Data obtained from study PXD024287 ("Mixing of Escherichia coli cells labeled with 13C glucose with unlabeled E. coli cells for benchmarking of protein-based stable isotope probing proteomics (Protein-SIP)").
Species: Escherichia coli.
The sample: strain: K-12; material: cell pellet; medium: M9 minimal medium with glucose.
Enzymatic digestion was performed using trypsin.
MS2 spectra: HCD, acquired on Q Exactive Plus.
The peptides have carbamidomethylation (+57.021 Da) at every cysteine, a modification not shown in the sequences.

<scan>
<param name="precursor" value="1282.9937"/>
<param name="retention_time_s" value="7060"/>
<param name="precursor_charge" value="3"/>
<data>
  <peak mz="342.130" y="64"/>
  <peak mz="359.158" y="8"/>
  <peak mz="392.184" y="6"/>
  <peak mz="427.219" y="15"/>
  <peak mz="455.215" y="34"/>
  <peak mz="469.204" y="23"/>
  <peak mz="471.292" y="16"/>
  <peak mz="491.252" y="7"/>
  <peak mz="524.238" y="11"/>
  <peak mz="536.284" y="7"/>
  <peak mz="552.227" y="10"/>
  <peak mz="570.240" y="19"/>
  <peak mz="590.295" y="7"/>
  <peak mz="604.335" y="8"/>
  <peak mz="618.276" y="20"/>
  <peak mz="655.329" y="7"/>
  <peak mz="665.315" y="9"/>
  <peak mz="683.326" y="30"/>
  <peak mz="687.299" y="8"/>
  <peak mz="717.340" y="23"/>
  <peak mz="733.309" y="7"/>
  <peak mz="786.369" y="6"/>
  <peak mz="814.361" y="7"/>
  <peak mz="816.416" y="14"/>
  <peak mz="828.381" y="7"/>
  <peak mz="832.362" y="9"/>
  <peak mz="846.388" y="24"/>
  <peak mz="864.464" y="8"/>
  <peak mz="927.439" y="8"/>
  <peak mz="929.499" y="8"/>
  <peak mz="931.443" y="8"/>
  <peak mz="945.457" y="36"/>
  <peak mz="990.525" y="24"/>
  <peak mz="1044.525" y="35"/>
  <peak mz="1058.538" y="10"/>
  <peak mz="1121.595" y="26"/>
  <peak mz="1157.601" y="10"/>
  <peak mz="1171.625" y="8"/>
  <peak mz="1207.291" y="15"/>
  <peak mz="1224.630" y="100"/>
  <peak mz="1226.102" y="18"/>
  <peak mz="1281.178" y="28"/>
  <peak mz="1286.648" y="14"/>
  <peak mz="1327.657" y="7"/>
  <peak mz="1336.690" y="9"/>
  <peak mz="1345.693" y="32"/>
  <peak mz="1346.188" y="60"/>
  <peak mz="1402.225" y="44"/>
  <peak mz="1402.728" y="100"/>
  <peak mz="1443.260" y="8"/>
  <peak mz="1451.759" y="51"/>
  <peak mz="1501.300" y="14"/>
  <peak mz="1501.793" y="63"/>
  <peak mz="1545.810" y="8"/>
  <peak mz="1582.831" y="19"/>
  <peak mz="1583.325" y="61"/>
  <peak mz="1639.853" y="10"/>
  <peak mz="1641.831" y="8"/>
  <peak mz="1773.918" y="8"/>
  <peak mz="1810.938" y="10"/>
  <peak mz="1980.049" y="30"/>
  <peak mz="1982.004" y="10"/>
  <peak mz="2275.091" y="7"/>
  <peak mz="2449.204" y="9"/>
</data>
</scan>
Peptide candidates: {"DLPEDIYVVIEIPANADPIKYEIDKESGALFVDR": "90%"}
Modified residues: none | Monoisotopic mass: 3845.9615 Da | Error: -0.6 ppm | Intensity explained: 76% | Bond coverage: 14 of 33 | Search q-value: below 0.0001 | Source protein: Inorganic pyrophosphatase (ppa, P0A7B0) | Position in protein: 11-44 | Precursor neutral mass: 3845.959 Da | Residues whose order the peaks leave open: D1-E4, P13-D17, P18-K20, Y21-D24, K25-E26, S27-L30, F31-R34
Fragment matches: {"342.130": "int. PED", "392.184": "int. DIY", "427.219": "a4", "455.215": "b4", "469.204": "int. PANAD", "491.252": "int. DIYV", "536.284": "y4", "552.227": "b5-H2O", "570.240": "b5", "618.276": "int. PEDIY", "655.329": "a6", "665.315": "b6-H2O", "683.326": "b6", "828.381": "b7-H2O", "846.388": "b7", "864.464": "y8", "927.439": "b8-H2O", "945.457": "b8", "990.525": "y17²⁺", "1044.525": "b9", "1121.595": "y10", "1157.601": "b10", "1224.630": "y22²⁺", "1281.178": "y23²⁺", "1286.648": "b11", "1336.690": "y24-H2O²⁺", "1345.693": "y24²⁺", "1346.188": "y24²⁺ isotope", "1402.225": "y25²⁺", "1402.728": "y25²⁺ isotope", "1443.260": "y26-NH3²⁺", "1451.759": "y26²⁺", "1501.300": "y27²⁺", "1582.831": "y28²⁺", "1583.325": "y28²⁺ isotope", "1641.831": "y14", "1980.049": "y17"}